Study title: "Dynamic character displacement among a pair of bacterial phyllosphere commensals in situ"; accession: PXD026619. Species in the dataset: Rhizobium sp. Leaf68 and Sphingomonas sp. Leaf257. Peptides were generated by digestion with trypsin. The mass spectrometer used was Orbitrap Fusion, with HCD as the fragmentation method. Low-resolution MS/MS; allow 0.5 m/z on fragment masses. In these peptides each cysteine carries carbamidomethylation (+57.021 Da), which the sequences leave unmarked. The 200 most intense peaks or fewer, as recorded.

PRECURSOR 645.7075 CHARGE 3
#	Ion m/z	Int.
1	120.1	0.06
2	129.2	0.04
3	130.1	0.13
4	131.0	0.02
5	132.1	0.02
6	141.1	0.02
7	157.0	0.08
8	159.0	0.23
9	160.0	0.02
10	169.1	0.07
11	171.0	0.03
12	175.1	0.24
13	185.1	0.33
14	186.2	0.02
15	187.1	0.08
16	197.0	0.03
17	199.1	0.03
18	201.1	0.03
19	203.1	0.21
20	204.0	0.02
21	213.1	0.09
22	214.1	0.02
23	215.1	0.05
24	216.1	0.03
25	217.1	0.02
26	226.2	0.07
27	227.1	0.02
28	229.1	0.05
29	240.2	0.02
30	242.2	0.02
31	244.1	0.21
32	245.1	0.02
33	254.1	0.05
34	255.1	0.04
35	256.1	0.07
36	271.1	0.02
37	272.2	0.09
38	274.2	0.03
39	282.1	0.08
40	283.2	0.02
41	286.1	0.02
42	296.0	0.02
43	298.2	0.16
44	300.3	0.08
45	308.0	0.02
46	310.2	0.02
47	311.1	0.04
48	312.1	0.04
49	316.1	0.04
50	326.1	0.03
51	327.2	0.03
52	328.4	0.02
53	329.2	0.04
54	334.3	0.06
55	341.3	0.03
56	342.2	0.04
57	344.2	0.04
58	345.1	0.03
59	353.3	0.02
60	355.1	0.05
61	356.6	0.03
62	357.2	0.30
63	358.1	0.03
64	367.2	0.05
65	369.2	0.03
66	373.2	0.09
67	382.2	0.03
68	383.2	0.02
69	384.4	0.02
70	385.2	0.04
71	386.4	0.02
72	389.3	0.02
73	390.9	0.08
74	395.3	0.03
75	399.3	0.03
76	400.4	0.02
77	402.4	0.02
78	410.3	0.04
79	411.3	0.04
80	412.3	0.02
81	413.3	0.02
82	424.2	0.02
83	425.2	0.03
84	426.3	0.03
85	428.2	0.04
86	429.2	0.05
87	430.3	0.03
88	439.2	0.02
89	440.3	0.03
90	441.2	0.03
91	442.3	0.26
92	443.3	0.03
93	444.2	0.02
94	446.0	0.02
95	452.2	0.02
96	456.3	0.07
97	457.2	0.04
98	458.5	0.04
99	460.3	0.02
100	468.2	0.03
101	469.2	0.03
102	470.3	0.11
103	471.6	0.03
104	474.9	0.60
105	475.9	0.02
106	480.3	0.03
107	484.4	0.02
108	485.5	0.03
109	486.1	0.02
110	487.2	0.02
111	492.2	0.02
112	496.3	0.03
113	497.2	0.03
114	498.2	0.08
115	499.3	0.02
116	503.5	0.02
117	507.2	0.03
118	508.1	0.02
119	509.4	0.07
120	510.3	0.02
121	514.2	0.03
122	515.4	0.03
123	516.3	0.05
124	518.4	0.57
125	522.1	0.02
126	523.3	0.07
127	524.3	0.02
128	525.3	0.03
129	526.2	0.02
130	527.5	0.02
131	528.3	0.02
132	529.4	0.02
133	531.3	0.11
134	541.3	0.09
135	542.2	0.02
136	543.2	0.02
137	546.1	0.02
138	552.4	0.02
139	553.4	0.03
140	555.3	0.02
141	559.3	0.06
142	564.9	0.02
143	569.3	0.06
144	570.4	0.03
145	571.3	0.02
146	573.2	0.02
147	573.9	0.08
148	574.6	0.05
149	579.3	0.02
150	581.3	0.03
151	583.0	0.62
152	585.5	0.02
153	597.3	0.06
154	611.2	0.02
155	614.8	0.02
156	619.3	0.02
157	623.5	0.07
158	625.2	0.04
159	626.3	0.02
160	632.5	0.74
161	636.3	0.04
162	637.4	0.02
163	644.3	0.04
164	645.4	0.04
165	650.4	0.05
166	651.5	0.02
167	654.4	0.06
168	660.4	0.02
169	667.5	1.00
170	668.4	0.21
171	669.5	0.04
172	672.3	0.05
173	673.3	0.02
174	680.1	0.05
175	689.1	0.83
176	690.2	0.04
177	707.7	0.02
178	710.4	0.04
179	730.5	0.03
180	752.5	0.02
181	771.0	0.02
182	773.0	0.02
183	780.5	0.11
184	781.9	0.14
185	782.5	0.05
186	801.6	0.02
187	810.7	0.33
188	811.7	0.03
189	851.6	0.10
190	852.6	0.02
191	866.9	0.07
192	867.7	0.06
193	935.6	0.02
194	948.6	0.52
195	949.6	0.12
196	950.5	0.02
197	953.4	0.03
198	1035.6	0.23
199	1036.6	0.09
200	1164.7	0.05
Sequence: TTLGWLVESPALPKPAVR 99%
PTMs: none
Molecular formula: C90H147N23O24
Precursor mass error: +0.9 ppm
Matched peaks: 175.1 y1, 274.2 y2, 442.3 y4, 667.5 y6, 780.5 y7, 390.9 y7++, 851.6 y8, 948.6 y9, 474.9 y9++, 1035.6 y10, 518.4 y10++, 1164.7 y11, 583.0 y11++, 632.5 y12++, 689.1 y13++, 781.9 y14++, 810.7 y15++, 203.1 b2, 373.2 b4, 559.3 b5, 573.9 y11-H2O++, 185.1 b2-H2O, 298.2 b3-H2O, 541.3 b5-H2O, 531.3 a5, 159.0 immonium W, 443.3 y4 isotope, 542.2 b5-H2O isotope, 668.4 y6 isotope, 852.6 y8 isotope, 949.6 y9 isotope, 1036.6 y10 isotope